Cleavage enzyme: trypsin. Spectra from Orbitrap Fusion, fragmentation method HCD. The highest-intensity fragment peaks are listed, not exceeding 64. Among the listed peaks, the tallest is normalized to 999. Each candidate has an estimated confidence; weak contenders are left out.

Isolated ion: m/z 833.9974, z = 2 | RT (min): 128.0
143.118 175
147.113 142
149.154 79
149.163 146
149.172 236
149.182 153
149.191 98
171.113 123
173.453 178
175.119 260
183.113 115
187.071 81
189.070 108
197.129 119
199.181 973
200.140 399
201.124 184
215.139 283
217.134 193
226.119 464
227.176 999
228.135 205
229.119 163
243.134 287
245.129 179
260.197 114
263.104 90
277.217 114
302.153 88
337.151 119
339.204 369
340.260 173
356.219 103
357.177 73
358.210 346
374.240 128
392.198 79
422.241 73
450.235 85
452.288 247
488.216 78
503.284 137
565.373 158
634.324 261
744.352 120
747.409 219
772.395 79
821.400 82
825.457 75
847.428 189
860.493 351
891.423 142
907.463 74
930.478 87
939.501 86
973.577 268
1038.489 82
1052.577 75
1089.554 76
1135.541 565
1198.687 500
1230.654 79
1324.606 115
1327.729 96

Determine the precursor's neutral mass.
M = (m/z − 1.00728) × 2 = 1665.980 Da.

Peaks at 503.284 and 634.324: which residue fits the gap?
Gap of 131.040 observed, consistent with residue mass 131.040 for methionine (M).

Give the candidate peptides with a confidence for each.
IILEPQILLMENLK (0.99)

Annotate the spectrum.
{"y1": 147.113, "a2": 199.181, "b2": 227.176, "y2": 260.197, "int(PQI)": 339.204, "b3": 340.260, "int(ILE)": 356.219, "int(ENL)": 357.177, "y3": 374.240, "y7-NH3 2+": 422.241, "int(PQIL)": 452.288, "int(LMEN)": 488.216, "y4": 503.284, "int(PQILL)": 565.373, "y5": 634.324, "y6": 747.409, "y7": 860.493, "y8": 973.577, "y10": 1198.687, "y11": 1327.729}

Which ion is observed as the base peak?
You are looking at b2 at m/z 227.176, which corresponds to the first 2 residues (II), charge 1+.